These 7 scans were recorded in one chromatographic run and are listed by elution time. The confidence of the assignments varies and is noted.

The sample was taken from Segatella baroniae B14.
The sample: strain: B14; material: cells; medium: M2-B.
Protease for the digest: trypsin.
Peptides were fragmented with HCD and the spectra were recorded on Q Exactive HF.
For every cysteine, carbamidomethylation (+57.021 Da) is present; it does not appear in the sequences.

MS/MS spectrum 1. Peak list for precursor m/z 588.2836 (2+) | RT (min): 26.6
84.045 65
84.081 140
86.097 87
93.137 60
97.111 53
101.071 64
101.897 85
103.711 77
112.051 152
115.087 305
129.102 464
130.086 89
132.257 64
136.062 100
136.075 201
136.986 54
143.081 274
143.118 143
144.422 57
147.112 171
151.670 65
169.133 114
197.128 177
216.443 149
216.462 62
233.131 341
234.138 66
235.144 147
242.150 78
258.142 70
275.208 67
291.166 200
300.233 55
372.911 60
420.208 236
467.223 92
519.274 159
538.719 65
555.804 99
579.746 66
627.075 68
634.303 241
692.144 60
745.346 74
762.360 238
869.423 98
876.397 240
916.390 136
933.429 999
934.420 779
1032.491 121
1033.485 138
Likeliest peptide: AAVGNQDVEGSK picked at isotope +1 - fairly confident, 85%
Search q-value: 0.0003
From protein: Putative TonB protein (PBR_1105, D8E015)
Annotated peaks:
84.045 65 imm(E-H2O)
84.081 140 imm(K-NH3)
86.097 87 none
93.137 60 none
97.111 53 none
101.071 64 imm(Q)
101.897 85 none
103.711 77 none
112.051 152 none
115.087 305 a2+
129.102 464 y1-H2O+
130.086 89 y1-NH3+
132.257 64 none
136.062 100 none
136.075 201 none
136.986 54 none
143.081 274 b2+
143.118 143 none
144.422 57 none
147.112 171 y1+
151.670 65 none
169.133 114 none
197.128 177 none
216.443 149 none
216.462 62 none
233.131 341 none
234.138 66 none
235.144 147 none
242.150 78 b3+
258.142 70 none
275.208 67 none
291.166 200 y3+
300.233 55 none
372.911 60 none
420.208 236 y4+
467.223 92 none
519.274 159 y5+
538.719 65 none
555.804 99 none
579.746 66 none
627.075 68 none
634.303 241 y6+
692.144 60 none
745.346 74 none
762.360 238 y7+
869.423 98 none
876.397 240 y8+
916.390 136 y9-NH3+
933.429 999 y9+
934.420 779 none
1032.491 121 y10+
1033.485 138 none

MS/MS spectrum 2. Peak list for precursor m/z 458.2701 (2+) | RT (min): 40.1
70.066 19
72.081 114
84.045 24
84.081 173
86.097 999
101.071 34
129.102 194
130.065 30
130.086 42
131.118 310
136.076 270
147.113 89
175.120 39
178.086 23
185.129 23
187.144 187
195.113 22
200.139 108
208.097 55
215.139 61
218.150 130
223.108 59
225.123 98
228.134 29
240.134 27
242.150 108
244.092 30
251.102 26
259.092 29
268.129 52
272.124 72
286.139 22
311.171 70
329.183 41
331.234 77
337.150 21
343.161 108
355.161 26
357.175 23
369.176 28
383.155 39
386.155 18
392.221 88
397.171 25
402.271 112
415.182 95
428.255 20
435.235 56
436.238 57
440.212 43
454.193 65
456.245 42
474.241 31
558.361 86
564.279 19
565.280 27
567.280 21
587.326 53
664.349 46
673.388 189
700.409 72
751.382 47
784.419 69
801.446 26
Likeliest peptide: LQDGVALAK picked at isotope +1 - confident, 99%
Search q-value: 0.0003
From protein: Putative outer membrane efflux protein (PBR_2034, D8DWK0)
Annotated peaks:
70.066 19 none
72.081 114 imm(V)
84.045 24 imm(Q-NH3)
84.081 173 imm(K-NH3)
86.097 999 imm(L/I)
101.071 34 imm(Q)
129.102 194 y1-H2O+
130.065 30 none
130.086 42 y1-NH3+
131.118 310 none
136.076 270 none
147.113 89 y1+
175.120 39 none
178.086 23 none
185.129 23 int. AL
187.144 187 none
195.113 22 none
200.139 108 y2-H2O+
208.097 55 none
215.139 61 none
218.150 130 y2+
223.108 59 none
225.123 98 b2-NH3+
228.134 29 int. GVA
240.134 27 none
242.150 108 b2+
244.092 30 int. QD
251.102 26 none
259.092 29 none
268.129 52 none
272.124 72 int. DGV
286.139 22 none
311.171 70 none
329.183 41 a3+
331.234 77 y3+
337.150 21 none
343.161 108 int. DGVA
355.161 26 none
357.175 23 b3+
369.176 28 none
383.155 39 none
386.155 18 none
392.221 88 y8-H2O++
397.171 25 b4-NH3+
402.271 112 y4+
415.182 95 none
428.255 20 none
435.235 56 none
436.238 57 none
440.212 43 none
454.193 65 none
456.245 42 none
474.241 31 none
558.361 86 y6+
564.279 19 none
565.280 27 none
567.280 21 b6-NH3+
587.326 53 none
664.349 46 none
673.388 189 y7+
700.409 72 none
751.382 47 none
784.419 69 y8-NH3+
801.446 26 y8+

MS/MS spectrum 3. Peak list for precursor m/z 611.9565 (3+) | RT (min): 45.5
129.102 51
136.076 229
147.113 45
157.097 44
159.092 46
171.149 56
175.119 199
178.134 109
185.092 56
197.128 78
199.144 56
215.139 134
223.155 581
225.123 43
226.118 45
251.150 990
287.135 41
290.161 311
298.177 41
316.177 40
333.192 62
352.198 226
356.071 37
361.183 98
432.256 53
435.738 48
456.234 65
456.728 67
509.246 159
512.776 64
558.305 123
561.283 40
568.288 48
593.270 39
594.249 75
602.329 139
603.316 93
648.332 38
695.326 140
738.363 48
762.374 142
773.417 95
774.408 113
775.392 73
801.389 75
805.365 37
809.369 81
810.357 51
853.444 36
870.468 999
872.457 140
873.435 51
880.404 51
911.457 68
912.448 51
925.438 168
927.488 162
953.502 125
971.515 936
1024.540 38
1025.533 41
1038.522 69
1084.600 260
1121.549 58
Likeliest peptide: ELDPNKQQANWGYNR picked at isotope +1 - leaning, 70%; or ELDPN[Deamidated]KQQANWGYNR - doubtful, 10%
Annotated peaks, taking the likeliest candidate:
129.102 51 none
136.076 229 imm(Y)
147.113 45 none
157.097 44 none
159.092 46 imm(W)
171.149 56 none
175.119 199 y1+
178.134 109 none
185.092 56 none
197.128 78 none
199.144 56 none
215.139 134 a2+
223.155 581 none
225.123 43 b2-H2O+
226.118 45 none
251.150 990 none
287.135 41 none
290.161 311 none
298.177 41 none
316.177 40 none
333.192 62 none
352.198 226 none
356.071 37 none
361.183 98 none
432.256 53 none
435.738 48 none
456.234 65 none
456.728 67 none
509.246 159 y4+
512.776 64 none
558.305 123 none
561.283 40 none
568.288 48 none
593.270 39 none
594.249 75 none
602.329 139 none
603.316 93 none
648.332 38 none
695.326 140 y5+
738.363 48 y12++
762.374 142 none
773.417 95 none
774.408 113 none
775.392 73 none
801.389 75 none
805.365 37 none
809.369 81 y6+
810.357 51 none
853.444 36 none
870.468 999 none
872.457 140 none
873.435 51 none
880.404 51 y7+
911.457 68 none
912.448 51 none
925.438 168 none
927.488 162 none
953.502 125 none
971.515 936 none
1024.540 38 none
1025.533 41 none
1038.522 69 none
1084.600 260 none
1121.549 58 none

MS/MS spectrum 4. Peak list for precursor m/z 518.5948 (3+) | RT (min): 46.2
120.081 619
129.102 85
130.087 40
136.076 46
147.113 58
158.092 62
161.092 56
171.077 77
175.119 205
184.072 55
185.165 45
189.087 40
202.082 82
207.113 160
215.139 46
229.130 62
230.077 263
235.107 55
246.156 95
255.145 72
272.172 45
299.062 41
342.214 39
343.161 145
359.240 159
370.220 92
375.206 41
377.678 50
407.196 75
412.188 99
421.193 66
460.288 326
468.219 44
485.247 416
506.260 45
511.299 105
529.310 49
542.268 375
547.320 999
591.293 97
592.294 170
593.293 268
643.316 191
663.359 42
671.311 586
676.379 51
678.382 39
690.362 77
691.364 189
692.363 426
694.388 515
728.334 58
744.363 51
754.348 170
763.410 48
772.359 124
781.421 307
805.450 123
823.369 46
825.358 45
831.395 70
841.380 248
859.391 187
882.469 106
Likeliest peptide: RVNDGETSFSTLAR picked at isotope +1 - confident, 99%
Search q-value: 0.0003
From protein: Peptidyl-prolyl cis-trans isomerase family protein (PBR_2815, D8DZV4)
Annotated peaks:
120.081 619 b2-NH3++
129.102 85 none
130.087 40 none
136.076 46 none
147.113 58 none
158.092 62 y1-NH3+
161.092 56 int. TS-CO
171.077 77 int. TS-H2O
175.119 205 y1+
184.072 55 none
185.165 45 none
189.087 40 int. TS
202.082 82 int. ND-CO
207.113 160 int. SF-CO
215.139 46 int. TL
229.130 62 y2-NH3+
230.077 263 int. ND
235.107 55 int. SF
246.156 95 y2+
255.145 72 none
272.172 45 none
299.062 41 none
342.214 39 y3-NH3+
343.161 145 none
359.240 159 y3+
370.220 92 b3+
375.206 41 none
377.678 50 b7-H2O++
407.196 75 none
412.188 99 none
421.193 66 b8-H2O++
460.288 326 y4+
468.219 44 b4-NH3+
485.247 416 b4+
506.260 45 y9++
511.299 105 none
529.310 49 y5-H2O+
542.268 375 b5+
547.320 999 y5+
591.293 97 none
592.294 170 none
593.293 268 none
643.316 191 a6+
663.359 42 none
671.311 586 b6+
676.379 51 y6-H2O+
678.382 39 none
690.362 77 none
691.364 189 none
692.363 426 none
694.388 515 y6+
728.334 58 none
744.363 51 a7+
754.348 170 b7-H2O+
763.410 48 y7-H2O+
772.359 124 b7+
781.421 307 y7+
805.450 123 none
823.369 46 none
825.358 45 none
831.395 70 a8+
841.380 248 b8-H2O+
859.391 187 b8+
882.469 106 y8+

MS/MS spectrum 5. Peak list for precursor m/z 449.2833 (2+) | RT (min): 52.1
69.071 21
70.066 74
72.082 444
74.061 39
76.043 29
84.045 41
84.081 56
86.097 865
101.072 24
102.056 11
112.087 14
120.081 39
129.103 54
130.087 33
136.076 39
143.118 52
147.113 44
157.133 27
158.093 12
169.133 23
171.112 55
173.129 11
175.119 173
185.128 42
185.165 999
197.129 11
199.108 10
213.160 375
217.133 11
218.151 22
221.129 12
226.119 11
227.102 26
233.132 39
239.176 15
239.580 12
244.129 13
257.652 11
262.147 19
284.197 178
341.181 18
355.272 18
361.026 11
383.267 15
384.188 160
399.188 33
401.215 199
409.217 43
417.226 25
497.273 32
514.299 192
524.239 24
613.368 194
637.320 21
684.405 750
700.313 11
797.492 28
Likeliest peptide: VIAVLPER picked at isotope +1 - confident, 99%
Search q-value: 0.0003
From protein: Uncharacterized protein (PBR_2602, D8DYV7)
Annotated peaks:
69.071 21 none
70.066 74 imm(P)
72.082 444 imm(V)
74.061 39 none
76.043 29 none
84.045 41 imm(E-H2O)
84.081 56 none
86.097 865 imm(L/I)
101.072 24 none
102.056 11 imm(E)
112.087 14 imm(R-NH3)
120.081 39 none
129.103 54 none
130.087 33 none
136.076 39 none
143.118 52 int. AV-CO
147.113 44 none
157.133 27 int. IA-CO
158.093 12 y1-NH3+
169.133 23 none
171.112 55 int. AV
173.129 11 none
175.119 173 y1+
185.128 42 int. IA
185.165 999 a2+
197.129 11 none
199.108 10 int. PE-CO
213.160 375 b2+
217.133 11 none
218.151 22 none
221.129 12 none
226.119 11 none
227.102 26 int. PE
233.132 39 none
239.176 15 none
239.580 12 none
244.129 13 none
257.652 11 y4++
262.147 19 none
284.197 178 b3+
341.181 18 none
355.272 18 a4+
361.026 11 none
383.267 15 b4+
384.188 160 y3-NH3+
399.188 33 none
401.215 199 y3+
409.217 43 none
417.226 25 none
497.273 32 y4-NH3+
514.299 192 y4+
524.239 24 none
613.368 194 y5+
637.320 21 none
684.405 750 y6+
700.313 11 none
797.492 28 y7+

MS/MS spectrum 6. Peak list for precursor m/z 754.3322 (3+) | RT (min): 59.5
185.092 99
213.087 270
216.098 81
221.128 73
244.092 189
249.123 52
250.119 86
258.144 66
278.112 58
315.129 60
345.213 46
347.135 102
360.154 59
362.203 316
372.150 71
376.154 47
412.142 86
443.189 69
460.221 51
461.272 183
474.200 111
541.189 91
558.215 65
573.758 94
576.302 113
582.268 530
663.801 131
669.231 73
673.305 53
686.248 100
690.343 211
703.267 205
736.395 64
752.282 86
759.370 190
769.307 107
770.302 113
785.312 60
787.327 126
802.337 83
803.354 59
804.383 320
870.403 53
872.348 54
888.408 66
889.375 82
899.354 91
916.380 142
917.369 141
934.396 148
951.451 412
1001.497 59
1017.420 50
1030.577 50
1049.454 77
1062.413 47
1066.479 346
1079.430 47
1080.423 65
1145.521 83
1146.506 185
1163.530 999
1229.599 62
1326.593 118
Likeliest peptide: GDAANEQTFYPDFNNDVSQK picked at isotope +1 - confident, 99%
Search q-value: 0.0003
From protein: DUF6089 domain-containing protein (PBR_0537, D8DZS2)
Annotated peaks:
185.092 99 int. PD-CO
213.087 270 int. PD
216.098 81 a3+
221.128 73 int. TF-CO
244.092 189 b3+
249.123 52 int. TF
250.119 86 none
258.144 66 y2-NH3+
278.112 58 none
315.129 60 b4+
345.213 46 none
347.135 102 none
360.154 59 int. PDF
362.203 316 y3+
372.150 71 int. NEQ
376.154 47 none
412.142 86 b5-NH3+
443.189 69 int. ANEQ
460.221 51 none
461.272 183 y4+
474.200 111 int. PDFN
541.189 91 b6-NH3+
558.215 65 b6+
573.758 94 y10-NH3++
576.302 113 y5+
582.268 530 y10++
663.801 131 y11++
669.231 73 none
673.305 53 none
686.248 100 none
690.343 211 y6+
703.267 205 int. PDFNND
736.395 64 none
752.282 86 none
759.370 190 none
769.307 107 b8-H2O+
770.302 113 none
785.312 60 none
787.327 126 b8+
802.337 83 none
803.354 59 none
804.383 320 y7+
870.403 53 none
872.348 54 none
888.408 66 none
889.375 82 none
899.354 91 none
916.380 142 b9-H2O+
917.369 141 b9-NH3+
934.396 148 b9+
951.451 412 y8+
1001.497 59 none
1017.420 50 none
1030.577 50 none
1049.454 77 y9-NH3+
1062.413 47 none
1066.479 346 y9+
1079.430 47 none
1080.423 65 b10-NH3+
1145.521 83 y10-H2O+
1146.506 185 y10-NH3+
1163.530 999 y10+
1229.599 62 none
1326.593 118 y11+

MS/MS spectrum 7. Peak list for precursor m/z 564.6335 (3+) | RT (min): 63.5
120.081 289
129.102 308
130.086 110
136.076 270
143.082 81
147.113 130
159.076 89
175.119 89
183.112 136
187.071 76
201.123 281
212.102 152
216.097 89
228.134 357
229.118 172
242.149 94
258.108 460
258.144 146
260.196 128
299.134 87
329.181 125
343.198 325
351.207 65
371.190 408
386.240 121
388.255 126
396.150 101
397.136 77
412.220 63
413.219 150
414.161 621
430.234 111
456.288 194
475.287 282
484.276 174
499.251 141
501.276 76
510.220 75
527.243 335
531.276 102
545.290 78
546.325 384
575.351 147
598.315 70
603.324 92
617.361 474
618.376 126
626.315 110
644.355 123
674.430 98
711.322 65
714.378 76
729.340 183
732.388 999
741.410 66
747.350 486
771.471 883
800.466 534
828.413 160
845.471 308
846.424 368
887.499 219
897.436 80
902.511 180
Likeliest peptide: SDKVTSEVLDAASQLK picked at isotope +1 - confident, 99%
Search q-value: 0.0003
From protein: D-isomer specific 2-hydroxyacid dehydrogenase, catalytic domain protein (PBR_1994, D8DWG1)
Annotated peaks:
120.081 289 none
129.102 308 y1-H2O+
130.086 110 y1-NH3+
136.076 270 none
143.082 81 none
147.113 130 y1+
159.076 89 none
175.119 89 none
183.112 136 none
187.071 76 none
201.123 281 none
212.102 152 none
216.097 89 none
228.134 357 none
229.118 172 none
242.149 94 none
258.108 460 int. DAA
258.144 146 none
260.196 128 y2+
299.134 87 none
329.181 125 int. SQL
343.198 325 int. DKV
351.207 65 none
371.190 408 int. LDAA
386.240 121 none
388.255 126 y3+
396.150 101 none
397.136 77 none
412.220 63 b4-H2O+
413.219 150 none
414.161 621 none
430.234 111 none
456.288 194 none
475.287 282 y4+
484.276 174 none
499.251 141 none
501.276 76 none
510.220 75 none
527.243 335 none
531.276 102 b5+
545.290 78 none
546.325 384 y5+
575.351 147 none
598.315 70 none
603.324 92 none
617.361 474 y6+
618.376 126 none
626.315 110 none
644.355 123 none
674.430 98 none
711.322 65 none
714.378 76 y7-H2O+
729.340 183 b7-H2O+
732.388 999 y7+
741.410 66 none
747.350 486 b7+
771.471 883 none
800.466 534 none
828.413 160 b8-H2O+
845.471 308 y8+
846.424 368 b8+
887.499 219 none
897.436 80 none
902.511 180 none